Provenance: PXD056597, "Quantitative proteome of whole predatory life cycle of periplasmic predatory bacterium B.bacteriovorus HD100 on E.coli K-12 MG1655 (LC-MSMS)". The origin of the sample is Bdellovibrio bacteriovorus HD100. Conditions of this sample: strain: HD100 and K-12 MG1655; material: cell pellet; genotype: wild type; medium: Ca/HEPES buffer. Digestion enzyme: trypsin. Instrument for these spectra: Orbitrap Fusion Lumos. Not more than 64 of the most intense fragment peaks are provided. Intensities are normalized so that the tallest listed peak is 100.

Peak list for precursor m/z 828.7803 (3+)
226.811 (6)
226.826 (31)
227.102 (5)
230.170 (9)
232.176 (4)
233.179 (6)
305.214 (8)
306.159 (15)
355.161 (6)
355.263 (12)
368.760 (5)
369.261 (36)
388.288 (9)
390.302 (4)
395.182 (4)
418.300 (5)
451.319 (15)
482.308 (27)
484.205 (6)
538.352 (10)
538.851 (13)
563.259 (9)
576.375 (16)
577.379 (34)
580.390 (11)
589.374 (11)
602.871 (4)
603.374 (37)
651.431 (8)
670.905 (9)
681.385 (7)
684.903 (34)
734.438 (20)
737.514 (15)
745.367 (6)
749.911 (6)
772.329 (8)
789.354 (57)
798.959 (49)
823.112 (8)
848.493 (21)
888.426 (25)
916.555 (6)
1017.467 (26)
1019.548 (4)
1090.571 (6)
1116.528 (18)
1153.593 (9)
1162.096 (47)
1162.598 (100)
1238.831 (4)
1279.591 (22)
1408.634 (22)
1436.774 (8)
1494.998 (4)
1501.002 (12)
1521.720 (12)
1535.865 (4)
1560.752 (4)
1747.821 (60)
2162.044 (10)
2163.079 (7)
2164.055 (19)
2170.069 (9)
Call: [TMTpro]-K[TMTpro]PEIEYVEVPEQEMR
P(correct): 0.99
PTMs: a TMTpro tag on the N-terminus and a TMTpro tag on K1 | Theoretical neutral mass: 2483.3227 Da | Explained intensity: 54% | Bonds covered: 10 of 14
Annotated peaks: 227.10 [internal PE], 305.21 [whole tag], 306.16 [y2], 355.16 [internal PEQ], 369.26 [b1^2], 395.18 [y6^2], 482.31 [b3^2], 484.21 [internal PEQE], 538.85 [b4^2], 563.26 [y4], 603.37 [b5^2], 684.90 [b6^2], 734.44 [b7^2], 737.51 [b1], 772.33 [y6-17], 789.35 [y6], 798.96 [b8^2], 823.11 [precursor-17^3], 848.49 [b9^2], 888.43 [y7], 1017.47 [y8], 1116.53 [y9], 1279.59 [y10], 1408.63 [y11], 1521.72 [y12], 1747.82 [y14]